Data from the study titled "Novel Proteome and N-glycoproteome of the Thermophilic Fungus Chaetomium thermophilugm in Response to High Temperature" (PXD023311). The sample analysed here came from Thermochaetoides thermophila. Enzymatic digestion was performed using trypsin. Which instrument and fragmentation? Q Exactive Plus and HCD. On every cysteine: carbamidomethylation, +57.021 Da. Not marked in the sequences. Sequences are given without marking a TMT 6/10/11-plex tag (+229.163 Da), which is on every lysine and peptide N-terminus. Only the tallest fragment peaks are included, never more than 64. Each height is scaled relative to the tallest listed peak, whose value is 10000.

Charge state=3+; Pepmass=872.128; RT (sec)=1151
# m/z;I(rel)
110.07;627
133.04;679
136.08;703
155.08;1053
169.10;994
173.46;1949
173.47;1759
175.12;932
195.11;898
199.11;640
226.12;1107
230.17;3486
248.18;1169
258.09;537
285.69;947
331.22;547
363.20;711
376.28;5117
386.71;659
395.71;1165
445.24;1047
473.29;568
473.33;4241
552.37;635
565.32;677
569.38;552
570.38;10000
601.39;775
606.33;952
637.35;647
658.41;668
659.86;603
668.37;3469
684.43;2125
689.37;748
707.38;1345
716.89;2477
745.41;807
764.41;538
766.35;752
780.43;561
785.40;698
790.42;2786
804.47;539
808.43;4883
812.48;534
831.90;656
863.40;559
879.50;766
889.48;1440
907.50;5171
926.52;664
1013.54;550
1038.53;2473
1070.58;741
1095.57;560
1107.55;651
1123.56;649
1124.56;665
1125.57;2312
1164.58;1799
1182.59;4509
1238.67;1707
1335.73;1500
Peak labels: 155.08 is internal-GP, 169.10 is internal-PA, 195.11 is internal-PP, 226.12 is internal-PAG, 230.17 is whole tag, 285.69 is y3(2+), 331.22 is b1, 363.20 is internal-PPPA, 376.28 is y1, 473.33 is y2, 552.37 is y3-18, 570.38 is y3, 606.33 is b4, 659.86 is y11-17(2+), 668.37 is y11(2+), 684.43 is y4, 689.37 is b5-18, 707.38 is b5, 716.89 is y12(2+), 745.41 is y13(2+), 780.43 is a6, 790.42 is b6-18, 808.43 is b6, 812.48 is y5, 879.50 is a7, 889.48 is b7-18, 907.50 is b7, 926.52 is y6, 1038.53 is b8, 1070.58 is y8, 1107.55 is b9-18, 1125.57 is b9, 1164.58 is b10-18, 1182.59 is b10, 1238.67 is y10, 1335.73 is y11
Candidate: TSTSTTVMSGPPPAGSNQNPPK (near certain)
Elemental formula: C105[13C]8H186N28[15N]2O38S; Share of listed intensity explained: 77%; Cleavages seen: 17 of 21; Precursor neutral mass: 2613.362 Da; Residues the ladder does not order: S2-S4, P13-A14, G15-S16